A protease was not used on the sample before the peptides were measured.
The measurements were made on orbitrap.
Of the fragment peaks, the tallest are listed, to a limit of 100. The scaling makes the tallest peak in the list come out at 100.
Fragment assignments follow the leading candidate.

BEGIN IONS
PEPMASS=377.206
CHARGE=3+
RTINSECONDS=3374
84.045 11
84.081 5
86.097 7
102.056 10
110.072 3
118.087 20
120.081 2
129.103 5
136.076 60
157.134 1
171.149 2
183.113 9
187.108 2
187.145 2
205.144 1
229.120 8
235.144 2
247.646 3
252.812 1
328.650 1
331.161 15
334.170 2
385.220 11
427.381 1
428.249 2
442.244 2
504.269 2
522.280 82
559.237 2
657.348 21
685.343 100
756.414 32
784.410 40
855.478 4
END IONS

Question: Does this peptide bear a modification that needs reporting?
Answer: None.

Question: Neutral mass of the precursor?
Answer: The value is 1128.596 Da, the product of (m/z − 1.00728) and 3.

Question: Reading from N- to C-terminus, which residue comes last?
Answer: Valine (V)

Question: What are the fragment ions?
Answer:
118.087: y1+
385.220: b3+
522.280: b4+
685.343: b5+
784.410: b6+
442.244: b7++
229.120: y2-H2O+
504.269: b4-H2O+
334.170: b5-H2O++
657.348: a5+
756.414: a6+
84.045: E-H2O immonium
86.097: L/I immonium
102.056: E immonium
110.072: H immonium
136.076: Y immonium

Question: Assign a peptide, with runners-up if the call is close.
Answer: RIDHYVVEV
Probability correct: 99%

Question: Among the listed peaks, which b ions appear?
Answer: b3, b4, b5, b6 and b7.

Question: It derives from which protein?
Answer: Rabenosyn-5 (RBSN, Q9H1K0), residues 113 to 121.

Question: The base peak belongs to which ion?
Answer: The peak at m/z 685.343 is assigned to b5+, which represents the first 5 residues (RIDHY), charge 1+.

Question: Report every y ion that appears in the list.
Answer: y1.